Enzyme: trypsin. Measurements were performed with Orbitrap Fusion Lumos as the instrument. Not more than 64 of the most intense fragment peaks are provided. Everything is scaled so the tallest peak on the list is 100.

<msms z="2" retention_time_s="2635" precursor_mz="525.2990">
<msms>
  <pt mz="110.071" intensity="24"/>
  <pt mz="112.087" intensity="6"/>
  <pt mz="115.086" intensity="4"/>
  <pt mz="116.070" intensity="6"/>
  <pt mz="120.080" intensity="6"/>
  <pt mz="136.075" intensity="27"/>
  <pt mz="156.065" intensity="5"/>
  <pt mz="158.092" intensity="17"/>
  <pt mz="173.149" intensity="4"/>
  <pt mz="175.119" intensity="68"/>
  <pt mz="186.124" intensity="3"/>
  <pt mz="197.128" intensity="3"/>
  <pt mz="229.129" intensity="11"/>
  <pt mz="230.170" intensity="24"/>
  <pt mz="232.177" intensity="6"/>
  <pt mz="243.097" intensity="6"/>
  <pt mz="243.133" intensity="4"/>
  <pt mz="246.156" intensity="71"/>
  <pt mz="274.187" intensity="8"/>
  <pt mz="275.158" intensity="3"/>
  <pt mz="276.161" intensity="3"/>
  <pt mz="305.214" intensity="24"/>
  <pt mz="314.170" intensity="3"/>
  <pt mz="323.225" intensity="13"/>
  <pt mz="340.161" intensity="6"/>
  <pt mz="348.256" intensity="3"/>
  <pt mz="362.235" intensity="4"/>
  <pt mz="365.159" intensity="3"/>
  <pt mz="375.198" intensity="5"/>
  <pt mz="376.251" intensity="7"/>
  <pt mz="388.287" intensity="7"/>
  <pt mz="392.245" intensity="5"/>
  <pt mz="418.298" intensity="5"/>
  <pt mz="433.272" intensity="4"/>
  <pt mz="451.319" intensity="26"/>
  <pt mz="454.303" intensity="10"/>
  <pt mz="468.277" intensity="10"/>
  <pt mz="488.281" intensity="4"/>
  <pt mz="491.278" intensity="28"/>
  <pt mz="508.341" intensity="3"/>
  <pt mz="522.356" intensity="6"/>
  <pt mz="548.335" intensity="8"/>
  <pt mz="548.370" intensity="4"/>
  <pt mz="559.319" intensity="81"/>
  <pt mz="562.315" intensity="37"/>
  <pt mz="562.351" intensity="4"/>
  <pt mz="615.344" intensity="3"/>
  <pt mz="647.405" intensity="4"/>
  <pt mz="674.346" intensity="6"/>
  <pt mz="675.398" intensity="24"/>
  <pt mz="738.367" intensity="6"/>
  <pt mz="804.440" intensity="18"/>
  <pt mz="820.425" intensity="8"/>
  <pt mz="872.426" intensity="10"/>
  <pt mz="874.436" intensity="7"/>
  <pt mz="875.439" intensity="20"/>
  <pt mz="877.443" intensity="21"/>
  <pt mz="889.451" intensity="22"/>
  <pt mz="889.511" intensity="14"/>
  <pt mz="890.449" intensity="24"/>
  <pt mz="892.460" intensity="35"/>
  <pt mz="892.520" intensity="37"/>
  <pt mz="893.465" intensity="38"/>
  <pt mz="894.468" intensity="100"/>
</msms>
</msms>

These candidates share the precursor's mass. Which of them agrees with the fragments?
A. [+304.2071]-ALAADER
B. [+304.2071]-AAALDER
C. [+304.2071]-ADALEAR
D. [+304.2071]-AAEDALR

[+304.2071]-ADALEAR, option C. The b and y ions that match come to 3 for A, 3 for B, 11 for C and 3 for D.

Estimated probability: 99%
Peak identities: 112.087: immonium R-NH3; 158.092: y1-NH3; 175.119: y1; 229.129: y2-NH3; 246.156: y2; 305.214: intact tag; 314.170: internal-ALE; 348.256: a1; 375.198: y3; 376.251: b1; 488.281: y4; 491.278: b2; 559.319: y5; 562.315: b3; 647.405: a4; 674.346: y6; 675.398: b4; 804.440: b5